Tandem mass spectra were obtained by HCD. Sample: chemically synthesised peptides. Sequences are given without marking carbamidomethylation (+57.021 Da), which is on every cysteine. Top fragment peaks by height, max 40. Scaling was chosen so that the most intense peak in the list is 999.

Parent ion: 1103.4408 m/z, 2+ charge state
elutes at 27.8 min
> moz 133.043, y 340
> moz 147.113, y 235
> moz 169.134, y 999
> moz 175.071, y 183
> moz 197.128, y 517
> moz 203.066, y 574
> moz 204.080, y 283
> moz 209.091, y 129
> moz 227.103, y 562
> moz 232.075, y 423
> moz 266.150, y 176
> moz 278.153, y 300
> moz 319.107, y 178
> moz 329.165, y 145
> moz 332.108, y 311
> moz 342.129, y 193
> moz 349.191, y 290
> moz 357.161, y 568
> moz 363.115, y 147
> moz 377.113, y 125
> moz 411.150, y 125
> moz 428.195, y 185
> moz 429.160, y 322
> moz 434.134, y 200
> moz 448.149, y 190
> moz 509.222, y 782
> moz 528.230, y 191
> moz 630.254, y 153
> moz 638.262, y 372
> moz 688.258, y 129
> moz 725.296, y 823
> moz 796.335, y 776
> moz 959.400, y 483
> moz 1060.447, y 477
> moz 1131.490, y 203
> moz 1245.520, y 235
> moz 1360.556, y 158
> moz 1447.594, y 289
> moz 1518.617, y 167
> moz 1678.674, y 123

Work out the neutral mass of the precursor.
2204.867 Da, obtained as 2 × (m/z − 1.00728).

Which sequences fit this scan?
SDEPVCASDNATYASECAMK (prob. 99%)

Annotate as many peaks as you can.
133.04: Imm-C(cam), 147.11: y1, 169.13: PV-CO internal, 175.07: a2, 197.13: PV internal, 203.07: b2, 204.08: CA-CO internal, 209.09: EP-H2O internal, 227.10: EP internal, 232.08: CA internal, 278.15: y2, 319.11: CAS internal, 332.11: b3, 342.13: DEP internal, 349.19: y3, 357.16: PVC internal, 363.12: CAM internal, 377.11: SEC internal, 411.15: b4-H2O, 428.20: PVCA internal, 429.16: b4, 434.13: CASD internal, 448.15: ASEC internal, 509.22: y4, 528.23: b5, 630.25: PVCASD internal, 638.26: y5, 688.26: b6, 725.30: y6, 796.34: y7, 959.40: y8, 1060.45: y9, 1131.49: y10, 1245.52: y11, 1360.56: y12, 1447.59: y13, 1518.62: y14, 1678.67: y15